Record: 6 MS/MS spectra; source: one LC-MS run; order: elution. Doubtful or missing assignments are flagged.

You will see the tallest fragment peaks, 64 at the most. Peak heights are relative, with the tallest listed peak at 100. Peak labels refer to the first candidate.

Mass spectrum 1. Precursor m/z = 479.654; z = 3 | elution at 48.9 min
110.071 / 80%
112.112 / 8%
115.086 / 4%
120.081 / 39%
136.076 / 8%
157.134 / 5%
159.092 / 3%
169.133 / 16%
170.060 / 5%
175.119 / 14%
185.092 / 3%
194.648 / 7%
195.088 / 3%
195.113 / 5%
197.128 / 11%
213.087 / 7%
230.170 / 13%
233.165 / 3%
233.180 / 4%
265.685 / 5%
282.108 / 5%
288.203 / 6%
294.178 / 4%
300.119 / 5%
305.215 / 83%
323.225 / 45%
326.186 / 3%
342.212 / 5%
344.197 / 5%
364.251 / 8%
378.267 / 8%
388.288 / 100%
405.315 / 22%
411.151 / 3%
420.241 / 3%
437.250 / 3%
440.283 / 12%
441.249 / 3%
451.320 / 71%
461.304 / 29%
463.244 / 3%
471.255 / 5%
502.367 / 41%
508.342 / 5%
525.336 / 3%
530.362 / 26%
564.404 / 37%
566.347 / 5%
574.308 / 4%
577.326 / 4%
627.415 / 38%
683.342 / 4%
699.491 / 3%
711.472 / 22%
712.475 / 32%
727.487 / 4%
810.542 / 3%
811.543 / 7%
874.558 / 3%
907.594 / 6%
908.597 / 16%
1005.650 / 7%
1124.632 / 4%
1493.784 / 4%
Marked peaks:
451.320  y1
564.404  y2
711.472  y3
810.542  y4
907.594  y5
530.362  b2
265.685  b2^2
627.415  b3
405.315  a1
502.367  a2
344.197  PVF internal
441.249  PPVF internal
120.081  immonium F
305.215  tag ion
Putative peptide: K[TMTpro]PPVFLK[TMTpro]
Confidence: 75%
Runners-up: something unlisted, probability 25%

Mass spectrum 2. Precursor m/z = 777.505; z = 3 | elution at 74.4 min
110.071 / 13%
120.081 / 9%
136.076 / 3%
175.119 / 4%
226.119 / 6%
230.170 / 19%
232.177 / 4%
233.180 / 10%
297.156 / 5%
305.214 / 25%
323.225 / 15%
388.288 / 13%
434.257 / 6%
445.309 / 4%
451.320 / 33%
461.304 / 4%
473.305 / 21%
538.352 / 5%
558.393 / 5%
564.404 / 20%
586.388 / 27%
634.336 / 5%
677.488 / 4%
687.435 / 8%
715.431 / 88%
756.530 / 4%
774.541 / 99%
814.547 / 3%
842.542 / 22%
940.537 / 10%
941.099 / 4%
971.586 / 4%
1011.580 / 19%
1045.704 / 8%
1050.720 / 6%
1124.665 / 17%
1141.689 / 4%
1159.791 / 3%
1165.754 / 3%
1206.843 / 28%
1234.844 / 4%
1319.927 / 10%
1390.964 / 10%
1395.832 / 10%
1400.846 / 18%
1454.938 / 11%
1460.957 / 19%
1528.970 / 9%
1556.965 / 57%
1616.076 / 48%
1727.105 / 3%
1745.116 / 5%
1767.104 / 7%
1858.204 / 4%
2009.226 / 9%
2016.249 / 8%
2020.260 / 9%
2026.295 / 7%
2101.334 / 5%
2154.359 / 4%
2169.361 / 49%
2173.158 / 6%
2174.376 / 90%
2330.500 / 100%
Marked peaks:
451.320  y1
564.404  y2
677.488  y3
774.541  y4
1206.843  y5
1319.927  y6
1390.964  y7
1616.076  y9
1745.116  y10
1858.204  y11
473.305  b2
586.388  b3
715.431  b4
940.537  b6
1011.580  b7
1124.665  b8
1556.965  b9
1767.104  b11
756.530  y4-H2O
1727.105  y10-H2O
445.309  a2
558.393  a3
687.435  a4
1528.970  a9
1165.754  precursor^2
2330.500  precursor
226.119  PQ internal
297.156  PQA internal
842.542  PQAIK[TMTpro] internal
305.214  tag ion
Putative peptide: [TMTpro]-PALEPQAIK[TMTpro]PILK[TMTpro]
Confidence: 99%

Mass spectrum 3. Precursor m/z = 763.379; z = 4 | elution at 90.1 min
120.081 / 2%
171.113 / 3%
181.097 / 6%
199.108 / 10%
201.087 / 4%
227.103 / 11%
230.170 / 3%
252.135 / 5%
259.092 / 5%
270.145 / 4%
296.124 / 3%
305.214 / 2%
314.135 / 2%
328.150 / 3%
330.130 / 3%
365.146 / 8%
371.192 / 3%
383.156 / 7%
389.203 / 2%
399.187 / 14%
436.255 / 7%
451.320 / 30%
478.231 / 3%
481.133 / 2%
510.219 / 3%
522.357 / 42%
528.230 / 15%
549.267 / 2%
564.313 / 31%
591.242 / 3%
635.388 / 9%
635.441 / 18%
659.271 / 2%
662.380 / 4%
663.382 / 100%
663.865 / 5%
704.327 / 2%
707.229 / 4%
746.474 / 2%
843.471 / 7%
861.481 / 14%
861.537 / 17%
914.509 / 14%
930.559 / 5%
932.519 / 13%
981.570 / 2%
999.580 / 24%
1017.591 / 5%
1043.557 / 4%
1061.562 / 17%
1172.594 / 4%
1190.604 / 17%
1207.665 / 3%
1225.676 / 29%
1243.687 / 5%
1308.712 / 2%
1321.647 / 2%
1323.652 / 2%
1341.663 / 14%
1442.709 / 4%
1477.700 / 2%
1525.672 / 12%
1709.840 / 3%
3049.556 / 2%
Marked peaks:
451.320  y1
522.357  y2
635.441  y3
861.537  y5
1341.663  y9
1442.709  y10
436.255  b1
564.313  b2
663.382  b3
861.481  b5
932.519  b6
1061.562  b7
1190.604  b8
1321.647  b9
1709.840  b13
746.474  y4-H2O
930.559  y6-H3PO4
1017.591  y7-H3PO4
1243.687  y9-H3PO4
1323.652  y9-H2O
843.471  b5-H2O
914.509  b6-H2O
1043.557  b7-H2O
1172.594  b8-H2O
1477.700  b11-H2O
635.388  a3
171.113  PT-CO internal
181.097  PT-H2O internal
199.108  PT internal
201.087  AE internal
227.103  PE internal
252.135  PTA-H2O internal
259.092  EE internal
270.145  PTA internal
296.124  PES-H2O internal
314.135  PES internal
328.150  TPE internal
330.130  AEE internal
389.203  SSLT internal
399.187  PTAE internal
481.133  PESS[Phospho] internal
528.230  PTAEE internal
659.271  PTAEEM internal
707.229  PESS[Phospho]PE internal
305.214  tag ion
Putative peptide: [TMTpro]-MQVPTAEEMSSLTPESS[Phospho]PELAK[TMTpro]
Confidence: 95%

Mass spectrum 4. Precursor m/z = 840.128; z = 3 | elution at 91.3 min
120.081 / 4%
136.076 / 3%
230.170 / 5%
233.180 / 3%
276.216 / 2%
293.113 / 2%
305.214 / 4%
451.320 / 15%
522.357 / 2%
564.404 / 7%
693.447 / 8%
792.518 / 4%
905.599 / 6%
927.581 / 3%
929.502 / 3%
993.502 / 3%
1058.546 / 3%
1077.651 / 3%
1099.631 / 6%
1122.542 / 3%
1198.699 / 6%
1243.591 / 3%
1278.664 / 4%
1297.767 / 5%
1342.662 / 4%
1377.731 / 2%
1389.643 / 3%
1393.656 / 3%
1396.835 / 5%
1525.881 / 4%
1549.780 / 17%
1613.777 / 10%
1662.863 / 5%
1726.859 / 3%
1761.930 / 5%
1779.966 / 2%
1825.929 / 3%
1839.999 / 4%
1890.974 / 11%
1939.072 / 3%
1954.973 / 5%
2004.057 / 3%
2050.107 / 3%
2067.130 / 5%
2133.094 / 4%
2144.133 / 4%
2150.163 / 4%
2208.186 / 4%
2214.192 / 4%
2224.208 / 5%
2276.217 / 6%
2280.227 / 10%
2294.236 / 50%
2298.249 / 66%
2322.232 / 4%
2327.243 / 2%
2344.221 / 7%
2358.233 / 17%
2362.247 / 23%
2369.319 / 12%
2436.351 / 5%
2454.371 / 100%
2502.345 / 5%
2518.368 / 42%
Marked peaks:
451.320  y1
564.404  y2
693.447  y3
792.518  y4
905.599  y5
1099.631  y7
1198.699  y8
1297.767  y9
1396.835  y10
1525.881  y11
1839.999  y14
1939.072  y15
2067.130  y16
993.502  b6
1122.542  b7
1613.777  b12
1726.859  b13
1825.929  b14
1954.973  b15
2050.107  y16-NH3
929.502  b6-CH4SO
1058.546  b7-CH4SO
1549.780  b12-CH4SO
1662.863  b13-CH4SO
1761.930  b14-CH4SO
1890.974  b15-CH4SO
2004.057  b16-CH4SO
2518.368  precursor
305.214  tag ion
Putative peptide: [TMTpro]-M[Oxidation]QVNAEEVVVGDLVEIK[TMTpro] + a sodium ion in place of a proton (+21.982 Da) (site open)
Confidence: 90%

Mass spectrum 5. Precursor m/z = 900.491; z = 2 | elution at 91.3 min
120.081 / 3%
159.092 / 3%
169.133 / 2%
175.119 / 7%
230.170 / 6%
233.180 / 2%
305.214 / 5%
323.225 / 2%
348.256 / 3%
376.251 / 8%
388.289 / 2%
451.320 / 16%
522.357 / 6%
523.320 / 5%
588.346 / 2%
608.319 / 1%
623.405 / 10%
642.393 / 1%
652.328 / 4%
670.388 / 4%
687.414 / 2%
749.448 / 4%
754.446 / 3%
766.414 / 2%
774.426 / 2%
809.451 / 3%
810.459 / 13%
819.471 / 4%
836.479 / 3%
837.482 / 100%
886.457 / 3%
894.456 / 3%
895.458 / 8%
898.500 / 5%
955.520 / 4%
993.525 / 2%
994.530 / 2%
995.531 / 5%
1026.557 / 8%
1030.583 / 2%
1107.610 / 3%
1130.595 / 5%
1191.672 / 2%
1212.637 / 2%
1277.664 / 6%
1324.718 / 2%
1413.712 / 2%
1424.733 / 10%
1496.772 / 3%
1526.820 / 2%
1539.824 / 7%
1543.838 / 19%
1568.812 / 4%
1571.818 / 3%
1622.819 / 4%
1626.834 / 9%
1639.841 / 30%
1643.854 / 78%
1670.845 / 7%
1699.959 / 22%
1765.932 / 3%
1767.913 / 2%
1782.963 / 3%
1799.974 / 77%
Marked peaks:
175.119  y1
588.346  y5
774.426  y6
1130.595  y9
1277.664  y10
1424.733  y11
376.251  b1
523.320  b2
670.388  b3
898.500  b4
955.520  b5
1026.557  b6
1212.637  b7
1413.712  b9
348.256  a1
642.393  a3
1799.974  precursor
120.081  immonium F
159.092  immonium W
305.214  tag ion
Putative peptide: [TMTpro]-AFFK[Succinyl]GAWSNVLR
Confidence: 40%
Runners-up: something unlisted, probability 60%

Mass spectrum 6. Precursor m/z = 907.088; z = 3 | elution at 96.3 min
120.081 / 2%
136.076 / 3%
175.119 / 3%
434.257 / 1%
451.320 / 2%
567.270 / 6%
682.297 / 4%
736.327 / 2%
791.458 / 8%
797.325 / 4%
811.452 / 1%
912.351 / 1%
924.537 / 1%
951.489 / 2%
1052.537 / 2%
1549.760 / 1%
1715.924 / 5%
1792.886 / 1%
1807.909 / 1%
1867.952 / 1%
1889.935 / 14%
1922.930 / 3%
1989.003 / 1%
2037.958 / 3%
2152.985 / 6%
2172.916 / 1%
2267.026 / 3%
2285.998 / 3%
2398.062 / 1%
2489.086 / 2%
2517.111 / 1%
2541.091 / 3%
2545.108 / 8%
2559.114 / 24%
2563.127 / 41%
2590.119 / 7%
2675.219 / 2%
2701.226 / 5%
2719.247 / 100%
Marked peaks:
175.119  y1
567.270  y4
682.297  y5
797.325  y6
912.351  y7
2172.916  y17
2285.998  y18
434.257  b1
811.452  b4
924.537  b5
1807.909  b12
1922.930  b13
2037.958  b14
2152.985  b15
2267.026  b16
2398.062  b17
2719.247  precursor
120.081  immonium F
136.076  immonium Y
Putative peptide: [TMTpro]-ELYTLLNENYVEDDDNMFR + a sodium ion in place of a proton (+21.982 Da) (site open)
Confidence: 90%

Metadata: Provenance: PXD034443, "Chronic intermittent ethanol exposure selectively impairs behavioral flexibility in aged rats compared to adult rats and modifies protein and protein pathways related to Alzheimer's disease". The sample was sourced from Rattus norvegicus. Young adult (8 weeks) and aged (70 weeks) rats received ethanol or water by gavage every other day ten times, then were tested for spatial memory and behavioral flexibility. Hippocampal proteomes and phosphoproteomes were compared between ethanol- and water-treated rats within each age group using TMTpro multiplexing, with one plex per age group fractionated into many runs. Recorded for this sample: material: hippocampus; time: young adult (8 weeks old at start); tmt mix: ethanol gavage and water gavage rats; fraction: 17. Peptides were generated by digestion with trypsin. Instrument for these spectra: Q Exactive HF.